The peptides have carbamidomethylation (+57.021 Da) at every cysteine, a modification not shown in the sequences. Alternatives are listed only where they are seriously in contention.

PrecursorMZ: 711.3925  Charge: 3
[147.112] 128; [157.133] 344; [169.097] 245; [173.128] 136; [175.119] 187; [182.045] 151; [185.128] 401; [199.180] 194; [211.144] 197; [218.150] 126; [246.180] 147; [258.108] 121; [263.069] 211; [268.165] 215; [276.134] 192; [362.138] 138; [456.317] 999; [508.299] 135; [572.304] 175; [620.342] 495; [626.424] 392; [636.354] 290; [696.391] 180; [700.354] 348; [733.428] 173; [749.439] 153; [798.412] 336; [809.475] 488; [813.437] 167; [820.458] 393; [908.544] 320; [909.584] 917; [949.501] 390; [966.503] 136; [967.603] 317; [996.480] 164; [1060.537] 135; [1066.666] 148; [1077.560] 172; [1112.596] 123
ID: VPKLEEIVFQESLGTMLAK
Confidence: confident
Other candidates: none close
Theoretical neutral mass: 2131.1599 Da
Share of listed intensity explained: 30%
Cleavages seen: 10 of 18
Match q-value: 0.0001
Neutral mass: 2131.156 Da
Order taken from the database: V1-E6, G14-L17
Matched peaks:
[147.112] 128 "y1"; [157.133] 344 "none"; [169.097] 245 "none"; [173.128] 136 "none"; [175.119] 187 "none"; [182.045] 151 "none"; [185.128] 401 "none"; [199.180] 194 "none"; [211.144] 197 "b4-NH3^2+"; [218.150] 126 "y2"; [246.180] 147 "none"; [258.108] 121 "none"; [263.069] 211 "none"; [268.165] 215 "none"; [276.134] 192 "none"; [362.138] 138 "none"; [456.317] 999 "none"; [508.299] 135 "none"; [572.304] 175 "none"; [620.342] 495 "y6"; [626.424] 392 "none"; [636.354] 290 "none"; [696.391] 180 "b6"; [700.354] 348 "none"; [733.428] 173 "y7"; [749.439] 153 "none"; [798.412] 336 "none"; [809.475] 488 "b7"; [813.437] 167 "none"; [820.458] 393 "y8"; [908.544] 320 "b8"; [909.584] 917 "none"; [949.501] 390 "y9"; [966.503] 136 "none"; [967.603] 317 "none"; [996.480] 164 "none"; [1060.537] 135 "y10-NH3"; [1066.666] 148 "none"; [1077.560] 172 "y10"; [1112.596] 123 "none"

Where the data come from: organism=Moorella thermoacetica ATCC 39073. The study asks how sporulation temperature affects the structure and protein composition of Moorella thermoacetica spores. Spores were produced at the optimal (55 °C) or low-limit (45 °C) temperature, and total spore protein extracts were compared by label-free shotgun proteomics on three biological replicates per temperature. Recorded for this sample: strain: ATCC 39073; material: spores; treatment: sporulation at 55 °C; medium: meat liver agar; extract: total spore protein extract. Proteolysis was carried out with trypsin. The instrument in this experiment was Exactive Plus; ions were fragmented by HCD.